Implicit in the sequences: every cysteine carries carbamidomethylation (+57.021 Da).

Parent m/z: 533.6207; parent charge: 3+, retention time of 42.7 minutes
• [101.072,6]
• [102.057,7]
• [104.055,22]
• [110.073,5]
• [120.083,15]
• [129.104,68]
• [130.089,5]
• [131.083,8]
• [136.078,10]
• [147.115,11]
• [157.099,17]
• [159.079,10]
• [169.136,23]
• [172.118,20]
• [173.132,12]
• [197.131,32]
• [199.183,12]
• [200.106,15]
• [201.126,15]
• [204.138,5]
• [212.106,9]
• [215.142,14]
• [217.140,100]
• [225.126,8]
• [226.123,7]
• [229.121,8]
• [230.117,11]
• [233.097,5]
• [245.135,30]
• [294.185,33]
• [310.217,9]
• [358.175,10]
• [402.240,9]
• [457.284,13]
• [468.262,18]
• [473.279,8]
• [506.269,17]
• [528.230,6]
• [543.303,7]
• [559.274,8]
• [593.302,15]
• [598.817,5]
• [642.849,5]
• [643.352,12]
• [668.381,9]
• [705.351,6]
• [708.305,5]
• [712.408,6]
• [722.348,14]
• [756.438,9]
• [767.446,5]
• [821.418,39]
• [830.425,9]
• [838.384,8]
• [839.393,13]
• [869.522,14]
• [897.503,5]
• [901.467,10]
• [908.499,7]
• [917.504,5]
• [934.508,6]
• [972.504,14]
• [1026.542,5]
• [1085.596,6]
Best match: GVSAAQIAASAIHQM[+15.9949]K
Reliability: 0.99
Modifications: oxidation on M15 | Formula: C67H115N21O22S | Calculated mass: 1597.8246 Da | Explained intensity: 27% | Bond coverage: 8 of 15 | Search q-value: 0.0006 | From protein: M20/M25/M40 family metallo-hydrolase (RAK27_06580, A0AAW9K1W3) | Protein's organism: Carnobacterium maltaromaticum | Order not shown by the fragments: G1-V2, S3-A4, A5-Q6, S10-I12, H13-M15
Matched peaks: 101.072 imm Q, 104.055 imm M, 110.073 imm H, 129.104 a2, 130.089 y1-NH3, 147.115 y1, 157.099 b2, 212.106 internal SAA-H2O, 226.123 b3-H2O, 230.117 internal SAA, 358.175 internal SAAQ, 543.303 y10^2, 559.274 y4, 598.817 y11-NH3^2, 642.849 y12^2, 830.425 y7, 901.467 y8, 972.504 y9, 1085.596 y10

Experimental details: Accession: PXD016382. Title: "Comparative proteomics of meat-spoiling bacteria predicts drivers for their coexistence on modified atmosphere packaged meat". Conditions of this sample: material: bacterial cells; medium: meat simulation medium; time: exponential growth phase. Digestion: trypsin. Note that the data were acquired on Q Exactive HF-X with HCD fragmentation.